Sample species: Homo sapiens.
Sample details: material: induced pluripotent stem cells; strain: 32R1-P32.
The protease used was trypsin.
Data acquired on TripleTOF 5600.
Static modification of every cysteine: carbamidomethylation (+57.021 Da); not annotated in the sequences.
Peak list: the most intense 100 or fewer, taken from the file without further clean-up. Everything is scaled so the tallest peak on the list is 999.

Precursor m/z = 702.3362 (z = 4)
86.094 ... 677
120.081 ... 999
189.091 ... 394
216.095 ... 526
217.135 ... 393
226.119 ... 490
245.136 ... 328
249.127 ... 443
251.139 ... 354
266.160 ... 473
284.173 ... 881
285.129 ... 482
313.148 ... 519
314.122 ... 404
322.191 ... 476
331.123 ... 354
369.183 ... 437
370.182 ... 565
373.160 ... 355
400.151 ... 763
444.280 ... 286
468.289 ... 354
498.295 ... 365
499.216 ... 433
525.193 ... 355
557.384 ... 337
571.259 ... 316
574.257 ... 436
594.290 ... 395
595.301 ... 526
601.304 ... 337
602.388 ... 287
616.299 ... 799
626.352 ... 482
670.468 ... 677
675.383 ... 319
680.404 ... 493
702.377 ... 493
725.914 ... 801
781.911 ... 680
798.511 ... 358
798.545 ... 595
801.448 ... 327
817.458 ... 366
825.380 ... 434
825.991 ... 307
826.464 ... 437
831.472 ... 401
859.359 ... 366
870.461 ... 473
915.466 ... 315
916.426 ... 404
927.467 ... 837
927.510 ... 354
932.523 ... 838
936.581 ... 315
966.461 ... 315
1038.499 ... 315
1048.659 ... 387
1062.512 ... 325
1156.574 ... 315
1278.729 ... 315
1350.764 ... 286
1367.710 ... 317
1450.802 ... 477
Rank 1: NTDSVVIFSGEGSDELTQGYIYFHK (90%)
Elemental formula: C126H184N30O43; Precursor mass error: +0.8 ppm; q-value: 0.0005; Protein: Asparagine synthetase [glutamine-hydrolyzing] (ASNS, P08243); Location: 355-379; Taxon: Homo sapiens; Precursor neutral mass: 2805.316 Da; Order taken from the database: N1-T2, S4-V6, I7-L16, T17-Q18, Y20-I21, Y22-F23, H24-K25
Matched peaks: 86.094 is imm L/I; 120.081 is imm F; 216.095 is b2; 266.160 is y2-H2O; 284.173 is y2; 331.123 is b3; 400.151 is b4-H2O; 499.216 is b5-H2O; 594.290 is y4; 616.299 is b6; 870.461 is y6; 927.467 is y7; 1038.499 is y8-NH3; 1156.574 is y9